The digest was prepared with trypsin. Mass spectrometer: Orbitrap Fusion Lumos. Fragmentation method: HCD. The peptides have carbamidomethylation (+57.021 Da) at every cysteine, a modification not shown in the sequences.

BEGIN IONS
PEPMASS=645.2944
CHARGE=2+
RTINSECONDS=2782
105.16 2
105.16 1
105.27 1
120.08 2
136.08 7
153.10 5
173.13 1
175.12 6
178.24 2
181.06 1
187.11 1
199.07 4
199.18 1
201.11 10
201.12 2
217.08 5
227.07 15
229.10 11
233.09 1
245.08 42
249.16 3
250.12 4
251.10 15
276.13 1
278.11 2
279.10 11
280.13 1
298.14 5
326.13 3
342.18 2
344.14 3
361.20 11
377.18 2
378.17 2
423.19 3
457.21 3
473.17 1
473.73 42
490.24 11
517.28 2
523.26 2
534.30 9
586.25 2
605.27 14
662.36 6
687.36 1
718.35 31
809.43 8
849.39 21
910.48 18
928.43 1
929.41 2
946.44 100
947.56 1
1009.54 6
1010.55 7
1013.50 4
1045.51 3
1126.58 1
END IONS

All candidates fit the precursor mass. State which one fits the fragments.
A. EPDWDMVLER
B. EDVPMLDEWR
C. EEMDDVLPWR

(B)
b and y ions matched: 1 for A, 12 for B and 2 for C.

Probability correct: 0.99
Labelled peaks: y1 175.12 | PM-CO internal 201.11 | a2 217.08 | b2-H2O 227.07 | PM internal 229.10 | b2 245.08 | b3-H2O 326.13 | PML internal 342.18 | b3 344.14 | y2 361.20 | b4-H2O 423.19 | PMLD internal 457.21 | y7 2+ 473.73 | y3 490.24 | y8 2+ 523.26 | PMLDE internal 586.25 | y4 605.27 | y5 718.35 | y6 849.39 | y7-H2O 928.43 | y7-NH3 929.41 | y7 946.44 | y8 1045.51